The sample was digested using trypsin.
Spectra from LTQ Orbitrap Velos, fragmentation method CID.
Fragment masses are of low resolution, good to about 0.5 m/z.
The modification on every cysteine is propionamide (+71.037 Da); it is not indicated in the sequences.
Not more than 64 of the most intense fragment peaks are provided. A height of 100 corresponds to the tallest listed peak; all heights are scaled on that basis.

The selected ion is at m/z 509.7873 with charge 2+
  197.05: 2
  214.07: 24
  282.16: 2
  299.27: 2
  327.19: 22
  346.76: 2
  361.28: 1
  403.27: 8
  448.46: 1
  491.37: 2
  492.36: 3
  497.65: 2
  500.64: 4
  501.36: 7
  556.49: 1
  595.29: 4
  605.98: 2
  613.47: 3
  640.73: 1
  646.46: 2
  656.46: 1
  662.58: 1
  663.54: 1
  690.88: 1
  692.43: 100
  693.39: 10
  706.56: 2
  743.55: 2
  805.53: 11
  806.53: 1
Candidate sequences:
1) VNIPSFSVR (prob. 0.99)
Mods: none
Molecular formula: C46H75N13O13
Monoisotopic mass: 1017.5607 Da
Mass error: -0.7 ppm
Backbone bonds with an ion: 3 of 8
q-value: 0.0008
Measured neutral mass: 1017.560 Da
Fragment assignments: b2-NH3 (197.05) | b2 (214.07) | a3 (299.27) | b3 (327.19) | y6(2+) (346.76) | y7(2+) (403.27) | y4-NH3 (491.37) | y5 (595.29) | y6 (692.43) | y6 13C (693.39) | y7 (805.53) | y7 13C (806.53)